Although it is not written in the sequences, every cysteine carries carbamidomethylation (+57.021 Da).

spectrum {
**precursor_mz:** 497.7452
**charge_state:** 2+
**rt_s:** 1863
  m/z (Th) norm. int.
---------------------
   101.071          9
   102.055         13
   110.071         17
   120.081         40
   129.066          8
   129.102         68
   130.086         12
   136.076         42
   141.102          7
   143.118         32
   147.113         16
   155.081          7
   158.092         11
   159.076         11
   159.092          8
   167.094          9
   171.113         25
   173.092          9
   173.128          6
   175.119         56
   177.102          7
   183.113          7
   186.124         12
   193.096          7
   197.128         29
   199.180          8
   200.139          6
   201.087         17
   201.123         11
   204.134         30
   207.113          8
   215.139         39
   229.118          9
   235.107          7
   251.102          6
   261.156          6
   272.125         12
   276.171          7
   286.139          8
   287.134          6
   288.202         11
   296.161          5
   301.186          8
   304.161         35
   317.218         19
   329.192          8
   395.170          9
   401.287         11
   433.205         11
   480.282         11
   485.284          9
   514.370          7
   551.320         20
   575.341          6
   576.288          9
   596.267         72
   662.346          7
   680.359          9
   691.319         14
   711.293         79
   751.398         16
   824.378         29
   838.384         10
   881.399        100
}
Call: LGLDYEER - 0.99
Mods: none | Elemental formula: C43H67N11O16 | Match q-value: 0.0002 | Neutral mass: 993.476 Da
Peak annotations: 102.055 = imm. E; 136.076 = imm. Y; 143.118 = a2; 158.092 = y1-NH3; 171.113 = b2; 175.119 = y1; 201.123 = LD-CO internal; 229.118 = LD internal; 286.139 = GLD internal; 287.134 = y2-NH3; 304.161 = y2; 433.205 = y3; 596.267 = y4; 711.293 = y5; 824.378 = y6; 881.399 = y7

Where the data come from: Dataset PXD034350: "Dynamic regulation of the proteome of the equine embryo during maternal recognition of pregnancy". Origin (species): Equus caballus. Recorded for this sample: material: embryo (conceptus). Enzyme: trypsin. Instrument: Q Exactive HF; fragmentation: HCD.